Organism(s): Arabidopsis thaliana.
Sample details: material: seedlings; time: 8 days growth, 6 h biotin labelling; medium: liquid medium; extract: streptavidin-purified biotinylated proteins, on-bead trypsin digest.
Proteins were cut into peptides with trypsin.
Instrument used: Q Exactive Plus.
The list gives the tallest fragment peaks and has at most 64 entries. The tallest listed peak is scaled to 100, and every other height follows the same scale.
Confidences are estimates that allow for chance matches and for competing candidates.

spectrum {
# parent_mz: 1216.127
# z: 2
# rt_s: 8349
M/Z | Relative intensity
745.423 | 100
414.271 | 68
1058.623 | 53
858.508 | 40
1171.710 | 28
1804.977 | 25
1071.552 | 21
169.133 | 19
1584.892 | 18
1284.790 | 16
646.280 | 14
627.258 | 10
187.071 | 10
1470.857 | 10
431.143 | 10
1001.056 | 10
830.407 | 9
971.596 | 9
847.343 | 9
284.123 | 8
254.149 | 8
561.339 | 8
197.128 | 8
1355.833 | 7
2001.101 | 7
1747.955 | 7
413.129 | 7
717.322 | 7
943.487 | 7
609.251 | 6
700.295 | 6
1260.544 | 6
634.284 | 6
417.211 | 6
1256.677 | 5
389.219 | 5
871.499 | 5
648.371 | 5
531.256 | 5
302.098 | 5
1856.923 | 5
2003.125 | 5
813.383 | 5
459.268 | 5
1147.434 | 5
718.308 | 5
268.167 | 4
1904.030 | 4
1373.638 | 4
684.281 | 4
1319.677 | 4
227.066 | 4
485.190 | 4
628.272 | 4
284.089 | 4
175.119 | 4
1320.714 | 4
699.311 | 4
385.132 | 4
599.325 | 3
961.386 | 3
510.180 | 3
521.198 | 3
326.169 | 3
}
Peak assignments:
y7	745.423
y4	414.271
y10	1058.623
y8	858.508
y11	1171.710
y17	1804.977
internal PV-CO	169.133
y15	1584.892
y12	1284.790
internal PVGYND	646.280
b6	627.258
internal GE	187.071
y14	1470.857
b4	431.143
y19 2+	1001.056
y9	971.596
b8	847.343
internal GEP	284.123
internal PVG	254.149
y5	561.339
internal PV	197.128
y13	1355.833
y19	2001.101
y16	1747.955
b4-H2O	413.129
b6-H2O	609.251
b12	1260.544
internal PVGY	417.211
y6	648.371
internal PVGYN	531.256
b3	302.098
b11	1147.434
internal PGI	268.167
y18	1904.030
b13	1373.638
b7	684.281
b2-H2O	227.066
b3-H2O	284.089
b9	961.386
b5-H2O	510.180
internal EPV	326.169
Possible sequences: {"EDGEPVGYNDALISILPSFPGIK": 0.85, "EDGEPVGYNDALITVLPSFPGIK": 0.15}
Different peptides fit this precursor.
Mods: none
Monoisotopic mass: 2430.2319 Da
Explained intensity: 82%
Bonds covered: 17 of 22
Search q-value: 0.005
Measured neutral mass: 2430.239 Da
Residues whose order the peaks leave open: E1-G3, P20-K23